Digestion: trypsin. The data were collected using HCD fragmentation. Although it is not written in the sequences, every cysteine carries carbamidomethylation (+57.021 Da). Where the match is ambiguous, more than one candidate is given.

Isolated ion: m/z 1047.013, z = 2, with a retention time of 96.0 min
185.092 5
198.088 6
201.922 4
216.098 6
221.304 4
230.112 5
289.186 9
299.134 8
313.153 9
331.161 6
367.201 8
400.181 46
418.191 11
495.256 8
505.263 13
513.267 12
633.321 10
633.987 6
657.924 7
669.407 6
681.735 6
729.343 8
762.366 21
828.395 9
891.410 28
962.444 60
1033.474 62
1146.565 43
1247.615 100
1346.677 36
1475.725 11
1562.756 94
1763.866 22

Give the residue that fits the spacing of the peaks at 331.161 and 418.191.
The spacing of 87.030 matches serine (S), whose residue mass is 87.032.

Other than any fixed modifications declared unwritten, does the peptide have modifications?
The answer is no.

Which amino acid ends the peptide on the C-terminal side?
Residue: lysine (K).

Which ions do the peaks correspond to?
289.186: y3
505.263: y5
633.321: y6
762.366: y7
891.410: y8
962.444: y9
1033.474: y10
1146.565: y11
1247.615: y12
1346.677: y13
1475.725: y14
1562.756: y15
331.161: b3
418.191: b4
185.092: b2-H2O
313.153: b3-H2O
400.181: b4-H2O
513.267: b5-H2O
729.343: b7-H2O
198.088: int. QS-H2O
216.098: int. QS
230.112: int. TQ

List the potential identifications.
TTQSISEVTLAAEEQSEAAK
Reliability: near certain

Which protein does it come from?
Chemotaxis protein (B9G79_05090, A0A1Z3N6B9, Bdellovibrio bacteriovorus), residues 627 to 646.

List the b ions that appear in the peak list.
b3 and b4.

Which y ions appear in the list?
y3, y5, y6, y7, y8, y9, y10, y11, y12, y13, y14 and y15.

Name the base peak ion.
m/z: 1247.615 | Ion: y12 | Description: the last 12 residues (TLAAEEQSEAAK), charge 1+